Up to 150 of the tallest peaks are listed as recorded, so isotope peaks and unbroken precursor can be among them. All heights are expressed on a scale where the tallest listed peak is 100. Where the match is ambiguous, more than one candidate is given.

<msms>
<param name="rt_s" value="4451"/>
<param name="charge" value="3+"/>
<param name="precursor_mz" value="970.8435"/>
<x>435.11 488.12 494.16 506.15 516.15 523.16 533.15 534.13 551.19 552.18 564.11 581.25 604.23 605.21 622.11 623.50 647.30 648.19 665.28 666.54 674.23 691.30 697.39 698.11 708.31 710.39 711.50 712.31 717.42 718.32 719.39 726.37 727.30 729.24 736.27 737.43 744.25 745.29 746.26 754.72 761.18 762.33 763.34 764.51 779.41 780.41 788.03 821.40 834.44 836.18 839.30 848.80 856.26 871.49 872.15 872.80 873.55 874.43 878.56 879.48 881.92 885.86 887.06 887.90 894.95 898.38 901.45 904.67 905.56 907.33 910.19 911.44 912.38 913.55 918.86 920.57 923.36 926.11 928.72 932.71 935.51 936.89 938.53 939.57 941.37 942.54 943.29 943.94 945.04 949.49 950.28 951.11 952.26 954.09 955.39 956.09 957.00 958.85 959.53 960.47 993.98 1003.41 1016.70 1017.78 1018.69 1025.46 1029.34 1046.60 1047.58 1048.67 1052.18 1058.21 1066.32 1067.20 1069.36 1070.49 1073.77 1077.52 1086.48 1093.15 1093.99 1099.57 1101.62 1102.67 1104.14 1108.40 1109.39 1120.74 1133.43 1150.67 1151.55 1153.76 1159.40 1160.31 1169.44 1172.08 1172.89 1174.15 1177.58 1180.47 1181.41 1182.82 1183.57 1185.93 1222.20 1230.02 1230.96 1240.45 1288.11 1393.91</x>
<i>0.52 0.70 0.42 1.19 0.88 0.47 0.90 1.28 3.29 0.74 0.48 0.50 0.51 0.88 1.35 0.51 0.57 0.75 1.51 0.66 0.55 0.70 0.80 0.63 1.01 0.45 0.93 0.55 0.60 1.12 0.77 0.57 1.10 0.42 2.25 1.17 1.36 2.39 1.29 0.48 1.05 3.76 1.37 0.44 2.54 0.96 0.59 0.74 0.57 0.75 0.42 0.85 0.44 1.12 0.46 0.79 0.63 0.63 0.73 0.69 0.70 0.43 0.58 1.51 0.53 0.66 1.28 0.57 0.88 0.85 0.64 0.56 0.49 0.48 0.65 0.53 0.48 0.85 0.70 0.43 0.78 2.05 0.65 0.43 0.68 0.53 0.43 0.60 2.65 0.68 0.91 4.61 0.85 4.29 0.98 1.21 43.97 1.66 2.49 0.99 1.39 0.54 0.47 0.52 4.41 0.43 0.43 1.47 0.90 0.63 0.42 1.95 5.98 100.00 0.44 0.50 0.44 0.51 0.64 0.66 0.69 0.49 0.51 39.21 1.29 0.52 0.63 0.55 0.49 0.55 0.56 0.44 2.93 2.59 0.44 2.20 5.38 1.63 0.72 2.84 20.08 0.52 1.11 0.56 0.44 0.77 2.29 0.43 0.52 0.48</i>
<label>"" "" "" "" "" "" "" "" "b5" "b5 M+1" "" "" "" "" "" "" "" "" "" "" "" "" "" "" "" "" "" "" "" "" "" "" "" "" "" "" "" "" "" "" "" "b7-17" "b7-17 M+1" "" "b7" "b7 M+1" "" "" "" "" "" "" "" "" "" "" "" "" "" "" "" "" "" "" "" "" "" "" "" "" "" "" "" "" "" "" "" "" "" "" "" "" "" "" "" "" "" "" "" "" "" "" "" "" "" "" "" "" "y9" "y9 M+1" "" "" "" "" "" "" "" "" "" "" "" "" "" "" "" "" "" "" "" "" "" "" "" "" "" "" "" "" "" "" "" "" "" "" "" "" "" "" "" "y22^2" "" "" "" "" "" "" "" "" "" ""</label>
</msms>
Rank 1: YSSNVR[Deamidated]APPPVAYNPIHSPSYPLAAIK
Confidence: 65%
Other contenders: YSSNVRAPPPVAYN[Deamidated]PIHSPSYPLAAIK, 10%; YSSN[Deamidated]VRAPPPVAYNPIHSPSYPLAAIK, 10%; another sequence or form, 15%
Observed mass: 2909.509 Da

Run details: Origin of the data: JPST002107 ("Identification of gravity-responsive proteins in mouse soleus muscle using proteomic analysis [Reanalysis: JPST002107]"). Origin (species): Mus musculus. The sample: strain: C57BL/6J; material: soleus muscle; treatment: hypergravity. The enzyme used for digestion was trypsin. Instrument: LTQ Orbitrap Elite. Fragment m/z values are accurate only to about 0.5.